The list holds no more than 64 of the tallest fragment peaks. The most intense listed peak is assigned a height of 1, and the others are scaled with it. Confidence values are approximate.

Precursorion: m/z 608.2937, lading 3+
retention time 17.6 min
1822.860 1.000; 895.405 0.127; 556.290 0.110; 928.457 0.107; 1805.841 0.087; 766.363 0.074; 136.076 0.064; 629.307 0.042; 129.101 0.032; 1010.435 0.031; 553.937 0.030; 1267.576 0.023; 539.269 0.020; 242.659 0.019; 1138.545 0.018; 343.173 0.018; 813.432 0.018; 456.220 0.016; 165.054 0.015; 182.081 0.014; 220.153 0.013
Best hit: RQRDEKDEHGRAYY [99%]
Chemical formula: C76H115N27O26 | Monoisotopic mass: 1821.8507 Da | Error: +4.7 ppm | Explained intensity: 90% | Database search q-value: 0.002 | Observed mass: 1821.859 Da | Order not fixed by the main ion series: R1-D4, G10-Y13
What each peak is: 182.08 (y1), 629.31 (y5), 766.36 (y6), 895.41 (y7), 1010.44 (y8), 1138.55 (y9), 1267.58 (y10), 556.29 (b4), 343.17 (b5²⁺), 813.43 (b6), 928.46 (b7), 539.27 (b4-NH3), 456.22 (b7-NH3²⁺), 1822.86 (p), 136.08 (imm Y)

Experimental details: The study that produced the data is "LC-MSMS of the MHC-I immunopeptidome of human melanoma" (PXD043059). The sample originates from Homo sapiens. The sample: extract: MHC class I immunoprecipitated peptides. The peptides under study were measured in the absence of a protease digestion step. Data acquired on orbitrap.